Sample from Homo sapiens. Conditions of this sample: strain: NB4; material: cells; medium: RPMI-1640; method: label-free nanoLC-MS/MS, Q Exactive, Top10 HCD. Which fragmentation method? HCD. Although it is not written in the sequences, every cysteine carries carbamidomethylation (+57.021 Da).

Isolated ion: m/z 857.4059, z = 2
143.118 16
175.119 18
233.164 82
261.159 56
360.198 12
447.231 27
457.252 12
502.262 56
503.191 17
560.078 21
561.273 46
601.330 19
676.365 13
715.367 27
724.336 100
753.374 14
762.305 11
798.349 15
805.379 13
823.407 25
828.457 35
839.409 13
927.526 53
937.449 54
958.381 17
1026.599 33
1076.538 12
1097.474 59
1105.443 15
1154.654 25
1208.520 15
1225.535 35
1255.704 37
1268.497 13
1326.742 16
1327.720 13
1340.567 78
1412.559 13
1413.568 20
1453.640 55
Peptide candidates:
1) FILDQCNVYNSGQR, 99%
Modified residues: only the fixed ones
Chemical formula: C73H112N22O24S
Mass error: +1.9 ppm
Matched intensity: 55%
Organism: Homo sapiens
Residues whose order the peaks leave open: F1-I2, G12-Q13
Peak identities: 175.119 is y1, 233.164 is a2, 261.159 is b2, 360.198 is y3, 447.231 is y4, 561.273 is y5, 724.336 is y6, 823.407 is y7, 937.449 is y8, 1097.474 is y9, 1208.520 is y10-NH3, 1225.535 is y10, 1340.567 is y11, 1453.640 is y12
Another precursor seems to contribute: GIQGSYFCSQECFK [z=2] - 798.349 is y6, 1105.443 is y8, 1268.497 is y9, 1412.559 is y11